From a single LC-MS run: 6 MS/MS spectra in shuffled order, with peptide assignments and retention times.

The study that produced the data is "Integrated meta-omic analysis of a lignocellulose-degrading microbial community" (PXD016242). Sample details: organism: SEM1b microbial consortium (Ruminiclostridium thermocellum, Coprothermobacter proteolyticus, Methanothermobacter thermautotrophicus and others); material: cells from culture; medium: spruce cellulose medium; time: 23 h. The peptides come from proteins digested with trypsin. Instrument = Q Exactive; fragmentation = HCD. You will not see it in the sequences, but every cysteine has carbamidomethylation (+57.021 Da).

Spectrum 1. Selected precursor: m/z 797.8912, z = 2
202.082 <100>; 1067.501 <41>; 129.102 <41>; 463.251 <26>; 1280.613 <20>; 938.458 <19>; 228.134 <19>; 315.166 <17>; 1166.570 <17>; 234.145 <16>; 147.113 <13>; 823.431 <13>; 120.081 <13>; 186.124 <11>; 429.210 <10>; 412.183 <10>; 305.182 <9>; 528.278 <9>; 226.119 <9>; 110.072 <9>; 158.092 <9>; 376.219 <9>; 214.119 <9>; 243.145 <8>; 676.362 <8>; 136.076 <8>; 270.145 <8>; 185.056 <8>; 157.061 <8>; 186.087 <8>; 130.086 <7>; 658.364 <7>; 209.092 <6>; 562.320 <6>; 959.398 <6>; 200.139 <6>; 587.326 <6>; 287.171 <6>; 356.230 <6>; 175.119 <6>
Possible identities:
* SNINVEDFNVSAASK [very high, 99%]
Assignments:
202.082 <100> (b2); 1067.501 <41> (y10); 129.102 <41> (y1-H2O); 463.251 <26> (y5); 1280.613 <20> (y12); 938.458 <19> (y9); 228.134 <19> (int NI); 315.166 <17> (b3); 1166.570 <17> (y11); 234.145 <16> (y2); 147.113 <13> (y1); 823.431 <13> (y8); 120.081 <13> (imm(F)); 186.124 <11> (int NV-CO); 429.210 <10> (b4); 412.183 <10> (b4-NH3); 305.182 <9> (y3); 528.278 <9> (b5); 226.119 <9> (?); 110.072 <9> (?); 158.092 <9> (?); 376.219 <9> (y4); 214.119 <9> (int NV); 243.145 <8> (?); 676.362 <8> (y7); 136.076 <8> (?); 270.145 <8> (?); 185.056 <8> (b2-NH3); 157.061 <8> (?); 186.087 <8> (?); 130.086 <7> (y1-NH3); 658.364 <7> (?); 209.092 <6> (?); 562.320 <6> (y6); 959.398 <6> (?); 200.139 <6> (int NI-CO); 587.326 <6> (?); 287.171 <6> (a3); 356.230 <6> (?); 175.119 <6> (?)
RT (min): 32.9

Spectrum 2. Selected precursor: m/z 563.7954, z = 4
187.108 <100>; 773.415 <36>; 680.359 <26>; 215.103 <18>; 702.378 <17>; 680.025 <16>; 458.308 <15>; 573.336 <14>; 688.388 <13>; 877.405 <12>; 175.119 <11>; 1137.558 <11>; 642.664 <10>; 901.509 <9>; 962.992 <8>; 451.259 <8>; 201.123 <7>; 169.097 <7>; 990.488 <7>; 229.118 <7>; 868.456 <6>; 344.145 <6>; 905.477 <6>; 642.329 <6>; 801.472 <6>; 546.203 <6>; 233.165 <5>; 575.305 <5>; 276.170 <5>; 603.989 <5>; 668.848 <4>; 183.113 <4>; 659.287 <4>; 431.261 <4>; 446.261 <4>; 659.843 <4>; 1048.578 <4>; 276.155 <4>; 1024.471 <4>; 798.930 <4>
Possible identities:
* DVLDDVYRDIFKAEDALVR [very high, 99%]
Assignments:
187.108 <100> (a2); 773.415 <36> (y7); 680.359 <26> (y17^3+ iso1); 215.103 <18> (b2); 702.378 <17> (y6); 680.025 <16> (y17^3+); 458.308 <15> (y4); 573.336 <14> (y5); 688.388 <13> (?); 877.405 <12> (?); 175.119 <11> (y1); 1137.558 <11> (?); 642.664 <10> (y16^3+ iso1); 901.509 <9> (y8); 962.992 <8> (y16^2+); 451.259 <8> (y8^2+); 201.123 <7> (int LD-CO); 169.097 <7> (?); 990.488 <7> (?); 229.118 <7> (int LD); 868.456 <6> (?); 344.145 <6> (int LDD); 905.477 <6> (y15^2+); 642.329 <6> (y16^3+); 801.472 <6> (?); 546.203 <6> (?); 233.165 <5> (?); 575.305 <5> (?); 276.170 <5> (int FK); 603.989 <5> (y15^3+); 668.848 <4> (?); 183.113 <4> (?); 659.287 <4> (?); 431.261 <4> (?); 446.261 <4> (?); 659.843 <4> (?); 1048.578 <4> (y9); 276.155 <4> (?); 1024.471 <4> (?); 798.930 <4> (?)
RT (min): 68.4

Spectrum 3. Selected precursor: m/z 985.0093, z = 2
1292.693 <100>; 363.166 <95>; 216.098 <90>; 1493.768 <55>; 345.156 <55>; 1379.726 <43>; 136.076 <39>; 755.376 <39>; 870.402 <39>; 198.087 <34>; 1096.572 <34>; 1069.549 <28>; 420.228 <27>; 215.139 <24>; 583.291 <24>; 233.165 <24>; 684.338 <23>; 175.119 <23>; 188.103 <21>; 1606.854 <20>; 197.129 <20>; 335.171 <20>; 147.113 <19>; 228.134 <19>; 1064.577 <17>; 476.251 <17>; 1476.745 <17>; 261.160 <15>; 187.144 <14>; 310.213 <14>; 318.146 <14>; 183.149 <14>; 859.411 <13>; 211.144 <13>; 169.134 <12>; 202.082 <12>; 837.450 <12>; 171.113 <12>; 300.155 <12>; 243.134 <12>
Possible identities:
* NTFINSPVLLDATYCLK [very high, 99%]
Assignments:
1292.693 <100> (y11); 363.166 <95> (b3); 216.098 <90> (b2); 1493.768 <55> (y13); 345.156 <55> (b3-H2O); 1379.726 <43> (y12); 136.076 <39> (imm(Y)); 755.376 <39> (y6); 870.402 <39> (y7); 198.087 <34> (b2-H2O); 1096.572 <34> (y9); 1069.549 <28> (?); 420.228 <27> (y3); 215.139 <24> (?); 583.291 <24> (y4); 233.165 <24> (int FI-CO); 684.338 <23> (y5); 175.119 <23> (?); 188.103 <21> (a2); 1606.854 <20> (y14); 197.129 <20> (int PV); 335.171 <20> (a3); 147.113 <19> (y1); 228.134 <19> (int IN); 1064.577 <17> (?); 476.251 <17> (b4); 1476.745 <17> (y13-NH3); 261.160 <15> (int FI); 187.144 <14> (?); 310.213 <14> (int PVL); 318.146 <14> (?); 183.149 <14> (?); 859.411 <13> (?); 211.144 <13> (?); 169.134 <12> (int PV-CO); 202.082 <12> (int NS); 837.450 <12> (?); 171.113 <12> (?); 300.155 <12> (int LDA); 243.134 <12> (?)
RT (min): 54.5

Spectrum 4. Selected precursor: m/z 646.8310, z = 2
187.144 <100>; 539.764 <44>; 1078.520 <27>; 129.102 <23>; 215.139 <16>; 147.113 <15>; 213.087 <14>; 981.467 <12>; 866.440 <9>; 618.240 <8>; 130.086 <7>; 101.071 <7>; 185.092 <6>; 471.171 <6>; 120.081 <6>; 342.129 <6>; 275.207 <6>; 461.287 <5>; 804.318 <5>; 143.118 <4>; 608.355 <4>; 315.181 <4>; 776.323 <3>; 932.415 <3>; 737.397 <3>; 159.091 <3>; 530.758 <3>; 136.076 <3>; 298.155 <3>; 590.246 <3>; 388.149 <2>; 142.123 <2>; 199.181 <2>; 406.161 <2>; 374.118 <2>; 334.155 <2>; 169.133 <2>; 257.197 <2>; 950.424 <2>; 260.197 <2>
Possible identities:
* TLPDEEFWKK [very high, 99%]
Assignments:
187.144 <100> (a2); 539.764 <44> (y8^2+); 1078.520 <27> (y8); 129.102 <23> (y1-H2O); 215.139 <16> (b2); 147.113 <15> (y1); 213.087 <14> (int PD); 981.467 <12> (y7); 866.440 <9> (y6); 618.240 <8> (int PDEEF); 130.086 <7> (y1-NH3); 101.071 <7> (?); 185.092 <6> (int PD-CO); 471.171 <6> (int PDEE); 120.081 <6> (imm(F)); 342.129 <6> (int PDE); 275.207 <6> (y2); 461.287 <5> (y3); 804.318 <5> (int PDEEFW); 143.118 <4> (?); 608.355 <4> (y4); 315.181 <4> (int WK); 776.323 <3> (?); 932.415 <3> (?); 737.397 <3> (y5); 159.091 <3> (imm(W)); 530.758 <3> (y8-H2O^2+); 136.076 <3> (?); 298.155 <3> (?); 590.246 <3> (?); 388.149 <2> (int EEF-H2O); 142.123 <2> (?); 199.181 <2> (?); 406.161 <2> (int EEF); 374.118 <2> (int DEE); 334.155 <2> (int FW); 169.133 <2> (?); 257.197 <2> (y2-H2O); 950.424 <2> (?); 260.197 <2> (?)
RT (min): 29.1

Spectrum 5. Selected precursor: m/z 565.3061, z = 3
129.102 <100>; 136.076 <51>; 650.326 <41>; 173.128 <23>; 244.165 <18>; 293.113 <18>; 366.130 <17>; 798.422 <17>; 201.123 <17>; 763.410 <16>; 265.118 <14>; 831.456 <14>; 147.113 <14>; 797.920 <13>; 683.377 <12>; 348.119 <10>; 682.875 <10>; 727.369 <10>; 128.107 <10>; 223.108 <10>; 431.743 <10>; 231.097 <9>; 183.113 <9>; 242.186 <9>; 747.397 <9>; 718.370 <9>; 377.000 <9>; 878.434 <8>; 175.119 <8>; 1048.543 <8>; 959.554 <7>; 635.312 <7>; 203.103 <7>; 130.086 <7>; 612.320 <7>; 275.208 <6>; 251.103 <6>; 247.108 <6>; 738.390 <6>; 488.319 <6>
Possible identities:
* VTEYELKLDDAAAKK [very high, 99%]
Assignments:
129.102 <100> (y1-H2O); 136.076 <51> (imm(Y)); 650.326 <41> (?); 173.128 <23> (a2); 244.165 <18> (?); 293.113 <18> (?); 366.130 <17> (?); 798.422 <17> (y14^2+ iso1); 201.123 <17> (b2); 763.410 <16> (?); 265.118 <14> (?); 831.456 <14> (y8); 147.113 <14> (y1); 797.920 <13> (y14^2+); 683.377 <12> (y12^2+ iso1); 348.119 <10> (?); 682.875 <10> (y12^2+); 727.369 <10> (?); 128.107 <10> (?); 223.108 <10> (?); 431.743 <10> (?); 231.097 <9> (?); 183.113 <9> (b2-H2O); 242.186 <9> (?); 747.397 <9> (y13^2+); 718.370 <9> (y7); 377.000 <9> (?); 878.434 <8> (?); 175.119 <8> (?); 1048.543 <8> (?); 959.554 <7> (y9); 635.312 <7> (?); 203.103 <7> (?); 130.086 <7> (y1-NH3); 612.320 <7> (?); 275.208 <6> (y2); 251.103 <6> (?); 247.108 <6> (?); 738.390 <6> (y13-H2O^2+); 488.319 <6> (y5)
RT (min): 20.8

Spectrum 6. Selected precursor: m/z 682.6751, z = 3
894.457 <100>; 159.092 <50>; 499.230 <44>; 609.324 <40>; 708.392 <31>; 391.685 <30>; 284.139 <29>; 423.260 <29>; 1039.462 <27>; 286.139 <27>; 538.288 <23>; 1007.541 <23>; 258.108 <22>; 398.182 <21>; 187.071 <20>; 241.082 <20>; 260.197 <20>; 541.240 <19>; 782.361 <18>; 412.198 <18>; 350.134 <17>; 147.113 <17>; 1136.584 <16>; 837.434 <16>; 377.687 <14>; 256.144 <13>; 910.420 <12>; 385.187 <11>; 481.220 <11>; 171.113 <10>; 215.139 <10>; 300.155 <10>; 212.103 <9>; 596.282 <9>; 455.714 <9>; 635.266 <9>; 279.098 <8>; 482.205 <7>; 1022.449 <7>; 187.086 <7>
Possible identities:
* NPWTPWQELGEVADYLK [high, 95%]
Assignments:
894.457 <100> (y8); 159.092 <50> (imm(W)); 499.230 <44> (b4); 609.324 <40> (y5); 708.392 <31> (y6); 391.685 <30> (?); 284.139 <29> (int PW); 423.260 <29> (y3); 1039.462 <27> (b8); 286.139 <27> (int GEV); 538.288 <23> (y4); 1007.541 <23> (y9); 258.108 <22> (int QE); 398.182 <21> (b3); 187.071 <20> (int GE); 241.082 <20> (?); 260.197 <20> (y2); 541.240 <19> (int PWQE); 782.361 <18> (b6); 412.198 <18> (int PWQ); 350.134 <17> (int ADY); 147.113 <17> (y1); 1136.584 <16> (y10); 837.434 <16> (y7); 377.687 <14> (?); 256.144 <13> (int PW-CO); 910.420 <12> (b7); 385.187 <11> (int PWT); 481.220 <11> (b4-H2O); 171.113 <10> (int LG); 215.139 <10> (?); 300.155 <10> (int ELG); 212.103 <9> (b2); 596.282 <9> (b5); 455.714 <9> (?); 635.266 <9> (?); 279.098 <8> (int DY); 482.205 <7> (b4-NH3); 1022.449 <7> (?); 187.086 <7> (?)
RT (min): 69.5